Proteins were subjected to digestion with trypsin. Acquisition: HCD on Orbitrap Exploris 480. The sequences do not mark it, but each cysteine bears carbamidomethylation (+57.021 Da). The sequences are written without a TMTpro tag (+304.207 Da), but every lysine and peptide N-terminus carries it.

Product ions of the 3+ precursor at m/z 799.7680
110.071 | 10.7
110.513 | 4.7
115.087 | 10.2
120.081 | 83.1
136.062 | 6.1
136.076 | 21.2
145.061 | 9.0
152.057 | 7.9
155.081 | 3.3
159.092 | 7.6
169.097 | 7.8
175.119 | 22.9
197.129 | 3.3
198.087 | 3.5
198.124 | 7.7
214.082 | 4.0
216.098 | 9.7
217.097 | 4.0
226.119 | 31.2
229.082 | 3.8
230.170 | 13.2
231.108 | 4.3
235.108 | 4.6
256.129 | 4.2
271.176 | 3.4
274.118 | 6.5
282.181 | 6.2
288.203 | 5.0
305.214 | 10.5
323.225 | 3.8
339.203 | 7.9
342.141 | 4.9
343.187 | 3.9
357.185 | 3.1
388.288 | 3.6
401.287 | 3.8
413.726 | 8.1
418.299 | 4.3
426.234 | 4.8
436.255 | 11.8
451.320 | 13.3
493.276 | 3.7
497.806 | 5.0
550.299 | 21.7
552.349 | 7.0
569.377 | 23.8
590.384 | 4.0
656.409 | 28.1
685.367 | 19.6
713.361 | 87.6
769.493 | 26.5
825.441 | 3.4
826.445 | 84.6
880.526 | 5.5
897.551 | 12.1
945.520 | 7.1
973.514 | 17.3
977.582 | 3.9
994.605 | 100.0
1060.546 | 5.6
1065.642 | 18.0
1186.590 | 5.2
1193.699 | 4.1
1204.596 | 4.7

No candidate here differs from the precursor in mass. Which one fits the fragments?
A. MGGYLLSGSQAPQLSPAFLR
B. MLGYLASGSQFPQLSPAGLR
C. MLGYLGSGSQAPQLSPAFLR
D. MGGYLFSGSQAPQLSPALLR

The answer is MGGYLFSGSQAPQLSPALLR, option D.

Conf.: 99%
Peaks accounted for:
m/z 120.081: F immonium
m/z 136.076: Y immonium
m/z 145.061: int. SG
m/z 169.097: int. AP
m/z 175.119: y1+
m/z 198.087: int. SQ-H2O
m/z 198.124: int. PQ-CO
m/z 216.098: int. SQ
m/z 217.097: int. FS-H2O
m/z 226.119: int. PQ
m/z 235.108: int. FS
m/z 256.129: int. SPA
m/z 271.176: y2-NH3+
m/z 282.181: int. PAL
m/z 288.203: y2+
m/z 305.214: intact tag
m/z 339.203: int. PQL
m/z 401.287: y3+
m/z 426.234: int. PQLS
m/z 436.255: b1+
m/z 493.276: b2+
m/z 497.806: y9++
m/z 550.299: b3+
m/z 552.349: y5-NH3+
m/z 569.377: y5+
m/z 656.409: y6+
m/z 685.367: a4+
m/z 713.361: b4+
m/z 769.493: y7+
m/z 826.445: b5+
m/z 880.526: y8-NH3+
m/z 897.551: y8+
m/z 945.520: a6+
m/z 973.514: b6+
m/z 977.582: y9-NH3+
m/z 994.605: y9+
m/z 1060.546: b7+
m/z 1065.642: y10+
m/z 1186.590: b9-H2O+
m/z 1193.699: y11+
m/z 1204.596: b9+